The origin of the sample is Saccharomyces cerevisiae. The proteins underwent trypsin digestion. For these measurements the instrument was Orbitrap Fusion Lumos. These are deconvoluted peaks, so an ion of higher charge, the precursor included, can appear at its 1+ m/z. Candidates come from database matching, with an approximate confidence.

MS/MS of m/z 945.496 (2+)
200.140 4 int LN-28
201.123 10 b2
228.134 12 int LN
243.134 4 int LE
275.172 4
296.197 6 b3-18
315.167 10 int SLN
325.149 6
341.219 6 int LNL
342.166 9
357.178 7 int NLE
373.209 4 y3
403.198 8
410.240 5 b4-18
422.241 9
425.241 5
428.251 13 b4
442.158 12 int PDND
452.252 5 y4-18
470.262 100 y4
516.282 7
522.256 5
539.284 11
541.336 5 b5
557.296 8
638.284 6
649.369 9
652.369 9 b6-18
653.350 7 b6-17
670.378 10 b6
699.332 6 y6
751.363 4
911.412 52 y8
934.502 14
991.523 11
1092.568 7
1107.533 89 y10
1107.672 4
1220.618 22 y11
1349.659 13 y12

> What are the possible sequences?
ISLNLELPVPDNDPPEK
Confidence: 0.99

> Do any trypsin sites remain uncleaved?
Zero.

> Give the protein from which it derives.
mRNA-capping enzyme subunit beta (CET1, O13297), residues 428 to 444.

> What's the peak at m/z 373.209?
That's y3 at m/z 373.209, in other words the last 3 residues (PEK), charge 1+.